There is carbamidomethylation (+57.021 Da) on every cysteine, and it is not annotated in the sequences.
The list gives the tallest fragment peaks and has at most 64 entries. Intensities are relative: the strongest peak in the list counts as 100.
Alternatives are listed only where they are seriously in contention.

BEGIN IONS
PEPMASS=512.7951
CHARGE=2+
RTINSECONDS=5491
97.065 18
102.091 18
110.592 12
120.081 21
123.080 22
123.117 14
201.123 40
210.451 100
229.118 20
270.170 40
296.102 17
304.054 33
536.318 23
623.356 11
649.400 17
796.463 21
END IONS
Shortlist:
* DIFLFITR, probability 0.90
Error: +0.3 ppm
Intensity explained: 33%
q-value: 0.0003
Measured neutral mass: 1023.576 Da
Fragment annotation: immonium F 120.081, a2 201.123, b2 229.118, y4 536.318, y5 649.400, y6 796.463

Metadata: Proteins were subjected to digestion with trypsin. Acquisition instrument: Q Exactive HF.